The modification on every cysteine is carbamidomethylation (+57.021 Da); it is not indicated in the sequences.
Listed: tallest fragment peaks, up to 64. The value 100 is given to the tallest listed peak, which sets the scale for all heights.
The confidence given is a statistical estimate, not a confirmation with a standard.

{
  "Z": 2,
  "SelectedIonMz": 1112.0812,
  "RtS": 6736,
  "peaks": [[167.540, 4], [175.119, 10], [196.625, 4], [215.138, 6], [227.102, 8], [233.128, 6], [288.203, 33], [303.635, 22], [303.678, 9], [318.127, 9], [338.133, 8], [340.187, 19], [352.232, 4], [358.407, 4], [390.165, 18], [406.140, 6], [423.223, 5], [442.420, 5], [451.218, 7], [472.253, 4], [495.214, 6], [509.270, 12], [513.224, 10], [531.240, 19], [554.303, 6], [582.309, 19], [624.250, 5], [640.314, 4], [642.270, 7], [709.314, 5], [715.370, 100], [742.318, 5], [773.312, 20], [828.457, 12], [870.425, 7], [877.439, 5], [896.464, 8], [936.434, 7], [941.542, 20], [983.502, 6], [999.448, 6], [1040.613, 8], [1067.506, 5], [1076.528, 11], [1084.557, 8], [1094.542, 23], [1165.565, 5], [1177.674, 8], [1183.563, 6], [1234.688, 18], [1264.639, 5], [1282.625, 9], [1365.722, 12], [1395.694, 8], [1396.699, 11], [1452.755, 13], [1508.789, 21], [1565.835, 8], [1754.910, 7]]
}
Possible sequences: {"EIGGLGMLSMGHVLIPQSDLR": "low, 50%", "ELGGLGMLSMGHVLIPQSDLR": "low, 50%"}
Measured neutral mass: 2222.148 Da
Annotation for the leading candidate:
175.119  y1
215.138  a2
288.203  y2
472.253  y4-H2O
509.270  b6-H2O
640.314  b7-H2O
715.370  y6
828.457  y7
941.542  y8
1040.613  y9
1165.565  b12-H2O
1177.674  y10
1183.563  b12
1234.688  y11
1282.625  b13
1365.722  y12
1395.694  b14
1396.699  b14 isotope
1452.755  y13
1508.789  b15
1565.835  y14

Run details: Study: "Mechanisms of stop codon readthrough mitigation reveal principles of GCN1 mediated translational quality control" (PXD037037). The study covers Caenorhabditis elegans and Homo sapiens. Proteolysis: trypsin. Note that the data were acquired on Q Exactive HF with HCD fragmentation.